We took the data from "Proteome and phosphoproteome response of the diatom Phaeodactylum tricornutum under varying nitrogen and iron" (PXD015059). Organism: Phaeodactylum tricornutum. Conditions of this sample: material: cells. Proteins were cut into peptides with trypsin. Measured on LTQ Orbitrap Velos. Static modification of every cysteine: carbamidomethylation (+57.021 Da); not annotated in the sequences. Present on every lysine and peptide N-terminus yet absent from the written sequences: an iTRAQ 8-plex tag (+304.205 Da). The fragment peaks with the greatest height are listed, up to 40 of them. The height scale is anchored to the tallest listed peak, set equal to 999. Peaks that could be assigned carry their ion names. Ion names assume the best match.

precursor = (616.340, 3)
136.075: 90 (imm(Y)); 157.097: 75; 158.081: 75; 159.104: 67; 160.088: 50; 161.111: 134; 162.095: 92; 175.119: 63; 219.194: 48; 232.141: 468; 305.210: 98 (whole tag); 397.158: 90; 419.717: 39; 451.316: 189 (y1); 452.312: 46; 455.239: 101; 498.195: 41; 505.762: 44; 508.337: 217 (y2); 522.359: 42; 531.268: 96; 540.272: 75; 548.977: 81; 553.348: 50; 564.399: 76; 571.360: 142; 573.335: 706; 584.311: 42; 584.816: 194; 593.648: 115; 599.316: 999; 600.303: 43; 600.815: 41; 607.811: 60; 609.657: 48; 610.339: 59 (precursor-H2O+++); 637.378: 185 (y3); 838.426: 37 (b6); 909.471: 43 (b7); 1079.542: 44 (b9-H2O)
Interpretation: GGAQGYATSLEGK (90%)
Molecular formula: C66[13C]14H131N21[15N]2O26
Monoisotopic mass: 1846.0046 Da
Explained intensity: 18%
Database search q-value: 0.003
From protein: 50S ribosomal protein L10 (PTTT1_LOCUS21733, A0A8J9X294)
Protein positions: 2-14
Organism: Phaeodactylum tricornutum
Observed mass: 1845.998 Da
Order taken from the database: G1-Y6, T8-L10